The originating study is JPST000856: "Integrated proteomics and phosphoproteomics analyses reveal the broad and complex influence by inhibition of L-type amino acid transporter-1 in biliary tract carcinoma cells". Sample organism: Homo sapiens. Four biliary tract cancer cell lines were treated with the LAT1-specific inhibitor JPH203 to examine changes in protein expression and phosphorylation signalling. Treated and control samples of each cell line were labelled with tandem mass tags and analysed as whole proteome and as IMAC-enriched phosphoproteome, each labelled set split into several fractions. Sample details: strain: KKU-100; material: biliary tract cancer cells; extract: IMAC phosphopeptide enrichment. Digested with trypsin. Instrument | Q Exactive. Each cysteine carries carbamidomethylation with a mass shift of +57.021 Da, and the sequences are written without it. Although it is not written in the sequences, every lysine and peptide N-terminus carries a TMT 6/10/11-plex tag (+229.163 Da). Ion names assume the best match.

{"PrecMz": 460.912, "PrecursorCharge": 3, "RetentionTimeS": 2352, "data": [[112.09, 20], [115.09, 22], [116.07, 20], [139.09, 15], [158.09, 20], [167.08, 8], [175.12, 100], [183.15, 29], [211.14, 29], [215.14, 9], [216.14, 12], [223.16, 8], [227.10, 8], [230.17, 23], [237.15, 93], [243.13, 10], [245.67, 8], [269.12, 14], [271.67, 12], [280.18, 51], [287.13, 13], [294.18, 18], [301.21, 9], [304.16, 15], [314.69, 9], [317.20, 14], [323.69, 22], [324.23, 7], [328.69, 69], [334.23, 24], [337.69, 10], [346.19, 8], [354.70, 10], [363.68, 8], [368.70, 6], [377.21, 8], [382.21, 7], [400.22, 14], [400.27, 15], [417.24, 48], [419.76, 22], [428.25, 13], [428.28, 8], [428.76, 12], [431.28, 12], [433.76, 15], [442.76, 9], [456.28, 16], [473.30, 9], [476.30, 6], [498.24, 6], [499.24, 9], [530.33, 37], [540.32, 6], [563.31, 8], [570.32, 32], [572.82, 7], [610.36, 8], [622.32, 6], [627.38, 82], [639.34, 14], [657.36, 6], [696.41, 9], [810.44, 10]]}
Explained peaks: 175.12 [y1+ +R] | 304.16 [y2+ +E] | 417.24 [y3+ +L] | 530.33 [y4+ +L] | 627.38 [y5+ +P] | 317.20 [b1+ +S] | 473.30 [b2+ +R] | 237.15 [b2++] | 294.18 [b3++ +N] | 158.09 [y1-NH3+] | 287.13 [y2-NH3+] | 400.22 [y3-NH3+] | 610.36 [y5-NH3+] | 696.41 [y6-H3PO4+] | 810.44 [y7-H3PO4+] | 456.28 [b2-NH3+] | 570.32 [b3-NH3+] | 328.69 [b4-H3PO4++] | 377.21 [b5-H3PO4++] | 433.76 [b6-H3PO4++] | 428.25 [p-H3PO4+++] | 183.15 [PL-CO internal] | 211.14 [PL internal] | 215.14 [LE-CO internal] | 243.13 [LE internal] | 324.23 [PLL internal] | 112.09 [immonium R-NH3] | 230.17 [whole tag]
Sequence: SRNS[Phospho]PLLER
Probability correct: 99%
Formula: C52[13C]4H99N17[15N]O20P
Theoretical neutral mass: 1379.7125 Da
Share of listed intensity explained: 64%
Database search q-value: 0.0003